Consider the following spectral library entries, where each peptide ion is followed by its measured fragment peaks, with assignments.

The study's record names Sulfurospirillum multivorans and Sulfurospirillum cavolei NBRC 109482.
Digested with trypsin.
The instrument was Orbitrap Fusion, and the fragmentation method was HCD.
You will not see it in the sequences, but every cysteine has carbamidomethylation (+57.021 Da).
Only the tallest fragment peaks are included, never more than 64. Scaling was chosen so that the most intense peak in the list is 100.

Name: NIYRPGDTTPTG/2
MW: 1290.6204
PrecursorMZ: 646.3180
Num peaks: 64
129.102 6
136.076 3 imm. Y
147.113 2
155.118 4
158.092 2
159.076 2 y2-18
171.113 15 TP-28 internal
173.452 2
177.087 12 y2
183.113 5
187.071 2
199.108 29 TP internal
200.139 46 a2
228.134 13 b2
246.181 2
256.129 14 y3-18
270.108 2 PGD internal
274.140 100 y3
305.182 2
354.177 2
375.187 4 y4
383.193 2
391.198 2 b3
401.203 2 TTPT internal
404.251 6
447.231 3
454.194 2
472.204 3 PGDTT internal
482.261 2
500.746 3 b9-18^2
547.299 16 b4
562.259 2
589.273 3
628.367 4
675.343 3
745.337 5 y8
758.380 4
773.359 4
791.370 5
816.401 28 b7
822.379 8
857.451 2
873.422 2
899.439 4 b8-18
901.439 5 y9
917.449 12 b8
921.447 4
930.440 2
946.476 6
956.458 2
957.447 2
973.476 2
974.469 28
978.563 2
989.471 2
990.502 40 a9
1000.486 19 b9-18
1002.470 2
1018.496 73 b9
1020.475 2
1022.495 2
1046.492 2 y10-18
1064.502 33 y10
1107.606 2
Match probability: 99%

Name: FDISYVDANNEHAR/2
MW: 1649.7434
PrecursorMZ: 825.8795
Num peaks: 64
110.071 5 imm. H
120.081 18 imm. F
129.102 29
136.076 13 imm. Y
147.113 6
167.093 8
173.452 9
175.119 17 y1
178.061 9
195.088 56
201.123 10 IS internal
223.108 8 SY-28 internal
235.108 10 a2
244.166 24
246.156 8 y2
251.103 12 SY internal
263.103 40 b2
298.140 5 DIS-18 internal
316.150 6 DIS internal
340.141 5
346.176 6
350.171 5 SYV internal
358.151 35
375.206 5
376.187 12 b3
383.215 14 y3
445.209 19 b4-18
463.219 11 b4
494.229 6
495.188 12
497.284 7
512.258 5 y4
513.199 5
521.215 8
587.287 14
592.252 12
594.773 5 y10^2
598.288 6
608.271 6 b5-18
626.306 7 y5
638.290 14 y11^2
691.321 5
694.832 9 y12^2
710.391 11
716.406 10
740.345 19 y6
807.888 7
808.391 11
811.382 41 y7
831.433 7
909.380 6 y8-17
926.409 100 y8
959.492 19
1025.477 73
1058.561 15
1090.489 24
1129.597 21
1161.524 6
1188.540 38 y10
1258.550 5 y11-17
1275.572 53 y11
1292.661 23
1422.636 7
1455.724 20
Match probability: 99%

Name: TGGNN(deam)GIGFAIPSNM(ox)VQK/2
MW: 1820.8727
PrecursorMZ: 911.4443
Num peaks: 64
120.081 2 imm. F
129.102 4 y1-18
136.076 2
147.113 3 y1
159.076 3 b2
171.113 2 GI internal
173.454 7
216.098 3 b3
258.145 3 y2-17
275.171 3 y2
285.119 3
300.155 2
330.141 6 b4
351.202 4
374.239 2 y3
410.130 2
427.157 2 b5-18
445.168 4 b5
446.170 4 PSNM(ox) internal
464.287 3
467.152 6
484.179 4 b6-18
485.163 6 b6-17
502.190 4 b6
521.276 2 y4
545.239 6 PSNM(ox)V internal
552.242 2
561.268 2
569.268 2
570.252 5
580.236 4
587.279 4 a7
597.263 3 b7-18
598.246 5 b7-17
611.356 2
615.274 3 b7
635.318 2 y5
637.257 3
654.285 2 b8-18
673.298 5 PSNM(ox)VQ internal
722.351 3 y6
738.379 2
755.405 34 y7-64
784.327 2
801.353 3 b9-18
801.394 4 y7-18
802.379 3 y7-17
819.403 100 y7
855.363 3
868.489 5 y8-64
872.391 6 b10-18
873.374 2 b10-17
890.401 4 b10
932.488 14 y8
939.526 5 y9-64
985.473 4 b11-18
1003.529 13 y9
1086.597 2 y10-64
1143.617 10 y11-64
1150.593 6 y10
1207.614 23 y11
1320.699 4 y12
1377.722 3 y13
1492.745 2 y14
Match probability: 99%

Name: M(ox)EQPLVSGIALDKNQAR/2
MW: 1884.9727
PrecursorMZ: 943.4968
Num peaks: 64
101.071 7 imm. Q
110.071 4
129.102 9
147.113 4
147.904 5
147.910 6
147.916 4
171.065 4
173.454 4
175.119 10 y1
183.149 4 PL-28 internal
211.144 6 PL internal
259.074 4 b2-18
277.085 29 b2
294.111 4
298.175 7
310.212 6 PLV internal
316.187 5
324.119 4
339.203 5 QPL internal
341.145 18 b3-64
374.215 4 y3
387.133 5 b3-18
388.117 5 b3-17
399.210 4
405.144 80 b3
488.257 6 y4
551.282 4 b5-64
586.822 4 y11^2
587.286 4 a5
615.281 15 b5
616.353 30 y5
636.358 5 y12^2
650.350 6 b6-64
686.356 4 a6
714.350 16 b6
731.380 14 y6
741.426 75 y14^2
796.450 18 y15-18^2
796.945 20 y15-17^2
801.381 4 b7
805.455 9 y15^2
842.413 4
844.465 11 y7
869.440 12
897.984 7
902.987 6
911.495 66 p-64^2
915.501 38 y8
934.451 4
934.491 5 p-18^2
934.984 9 p-17^2
1028.586 8 y9
1085.606 32 y10
1155.612 5 b11
1172.639 100 y11
1271.708 33 y12
1341.624 4
1384.794 7 y13
1390.713 4
1415.716 4
1416.714 4
1471.663 5
1481.845 73 y14
Match probability: 99%